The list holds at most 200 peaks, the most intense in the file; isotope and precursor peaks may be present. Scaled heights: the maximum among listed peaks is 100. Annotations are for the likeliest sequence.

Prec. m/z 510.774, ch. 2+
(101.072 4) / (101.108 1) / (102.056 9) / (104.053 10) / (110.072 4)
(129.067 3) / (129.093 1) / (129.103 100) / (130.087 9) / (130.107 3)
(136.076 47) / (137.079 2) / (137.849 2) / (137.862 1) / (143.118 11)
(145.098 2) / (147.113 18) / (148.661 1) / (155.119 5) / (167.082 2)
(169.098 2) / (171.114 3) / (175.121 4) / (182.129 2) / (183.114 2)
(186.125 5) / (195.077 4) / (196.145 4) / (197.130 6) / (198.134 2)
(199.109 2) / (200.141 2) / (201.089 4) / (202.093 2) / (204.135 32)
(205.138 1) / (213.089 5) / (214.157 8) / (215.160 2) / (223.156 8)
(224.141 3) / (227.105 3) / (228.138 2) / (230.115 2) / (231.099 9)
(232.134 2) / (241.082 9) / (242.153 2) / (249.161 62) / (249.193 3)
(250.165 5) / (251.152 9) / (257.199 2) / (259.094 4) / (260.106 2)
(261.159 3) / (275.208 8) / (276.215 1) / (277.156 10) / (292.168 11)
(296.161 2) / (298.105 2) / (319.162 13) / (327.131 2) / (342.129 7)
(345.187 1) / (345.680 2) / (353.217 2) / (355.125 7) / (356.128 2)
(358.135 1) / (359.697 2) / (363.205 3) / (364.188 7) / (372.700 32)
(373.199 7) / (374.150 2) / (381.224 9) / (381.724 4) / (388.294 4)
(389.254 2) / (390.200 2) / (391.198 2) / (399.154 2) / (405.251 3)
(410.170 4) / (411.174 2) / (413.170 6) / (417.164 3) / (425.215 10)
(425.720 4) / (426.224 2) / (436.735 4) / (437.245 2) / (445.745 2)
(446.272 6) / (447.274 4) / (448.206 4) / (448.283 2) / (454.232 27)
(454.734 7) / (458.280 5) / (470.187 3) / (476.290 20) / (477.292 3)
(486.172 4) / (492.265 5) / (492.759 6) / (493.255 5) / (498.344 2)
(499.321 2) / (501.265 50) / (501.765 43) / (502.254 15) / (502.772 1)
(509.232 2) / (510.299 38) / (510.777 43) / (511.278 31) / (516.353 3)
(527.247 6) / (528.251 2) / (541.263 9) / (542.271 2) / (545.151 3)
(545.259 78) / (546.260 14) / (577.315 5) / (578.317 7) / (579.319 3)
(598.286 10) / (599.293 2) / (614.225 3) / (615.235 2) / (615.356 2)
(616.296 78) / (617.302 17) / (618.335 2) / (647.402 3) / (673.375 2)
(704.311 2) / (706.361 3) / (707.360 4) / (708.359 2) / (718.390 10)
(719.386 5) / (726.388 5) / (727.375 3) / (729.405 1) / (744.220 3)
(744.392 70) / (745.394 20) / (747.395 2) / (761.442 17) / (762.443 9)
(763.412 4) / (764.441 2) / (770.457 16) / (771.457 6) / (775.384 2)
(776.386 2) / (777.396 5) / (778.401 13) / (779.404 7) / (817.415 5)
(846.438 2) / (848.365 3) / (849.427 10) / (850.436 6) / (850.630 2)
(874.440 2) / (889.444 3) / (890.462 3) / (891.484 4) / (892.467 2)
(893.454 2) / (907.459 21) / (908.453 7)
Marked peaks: 147.113 y1+, 204.135 y2+, 319.162 y3+, 448.206 y4+, 545.259 y5+, 616.296 y6+, 744.392 y7+, 372.700 y7++, 907.459 y8+, 454.232 y8++, 277.156 b2+, 405.251 b3+, 476.290 b4+, 817.415 b7+, 874.440 b8+, 129.103 y1-H2O+, 130.087 y1-NH3+, 186.125 y2-H2O+, 527.247 y5-H2O+, 598.286 y6-H2O+, 726.388 y7-H2O+, 364.188 y7-NH3++, 889.444 y8-H2O+, 458.280 b4-H2O+, 249.161 a2+, 846.438 a8+, 510.777 prec++, 169.098 int(AP), 199.109 int(PE-CO), 200.141 int(KA), 227.105 int(PE), 292.168 int(YK), 342.129 int(PED), 363.205 int(YKA), 399.154 int(PEDG), 413.170 int(APED), 101.108 immonium K, 102.056 immonium E, 136.076 immonium Y, 130.107 y1-H2O+ M+1, 137.079 immonium Y M+1, 205.138 y2+ M+1, 250.165 a2+ M+1, 373.199 y7++ M+1, 454.734 y8++ M+1, 477.292 b4+ M+1, 511.278 prec++ M+1, 528.251 y5-H2O+ M+1, 546.260 y5+ M+1, 599.293 y6-H2O+ M+1, 617.302 y6+ M+1, 745.394 y7+ M+1
Peptide call: LYKAPEDGK (high)
Modified residues: none | Intensity explained: 58% | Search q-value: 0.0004 | Observed mass: 1019.533 Da | Cleavage: one end was not made by the enzyme | Order not fixed by the main ion series: none

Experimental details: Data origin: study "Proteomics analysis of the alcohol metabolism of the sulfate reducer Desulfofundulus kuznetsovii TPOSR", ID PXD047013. The biological source of the sample is Desulfofundulus sp. TPOSR. Sample details: strain: TPOSR (DSM 110707); genome: GCF_011393055.1; material: cells; treatment: methanol (20 mM) as electron donor; time: mid-exponential phase. The proteins underwent trypsin digestion. Spectra from Orbitrap Exploris 480, fragmentation method HCD.